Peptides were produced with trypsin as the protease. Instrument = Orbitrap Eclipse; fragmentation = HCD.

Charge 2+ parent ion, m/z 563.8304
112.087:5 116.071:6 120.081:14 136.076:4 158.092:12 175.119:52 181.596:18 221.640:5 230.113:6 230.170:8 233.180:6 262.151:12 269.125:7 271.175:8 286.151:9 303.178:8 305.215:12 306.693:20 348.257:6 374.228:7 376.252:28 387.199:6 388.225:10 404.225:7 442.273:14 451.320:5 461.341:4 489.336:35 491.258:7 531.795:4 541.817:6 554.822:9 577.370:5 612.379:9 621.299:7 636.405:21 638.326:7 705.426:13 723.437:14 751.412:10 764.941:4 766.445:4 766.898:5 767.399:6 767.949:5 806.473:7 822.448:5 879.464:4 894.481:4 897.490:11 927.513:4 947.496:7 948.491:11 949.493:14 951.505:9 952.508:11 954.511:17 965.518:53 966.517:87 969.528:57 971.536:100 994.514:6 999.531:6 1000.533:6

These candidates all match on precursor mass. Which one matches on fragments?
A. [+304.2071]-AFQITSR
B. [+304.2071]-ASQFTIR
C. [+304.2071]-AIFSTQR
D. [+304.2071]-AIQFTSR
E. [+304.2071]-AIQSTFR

Option C. Series b and y, matched ions: 4 for A, 3 for B, 10 for C, 6 for D and 5 for E.

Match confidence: high, 99%
Peak identities:
175.119: y1
303.178: y2
404.225: y3
491.258: y4
638.326: y5
751.412: y6
376.252: b1
489.336: b2
636.405: b3
723.437: b4
158.092: y1-17
286.151: y2-17
387.199: y3-17
621.299: y5-17
705.426: b4-18
806.473: b5-18
348.257: a1
461.341: a2
554.822: prec-18^2+
112.087: imm R-17
120.081: imm F
305.215: intact tag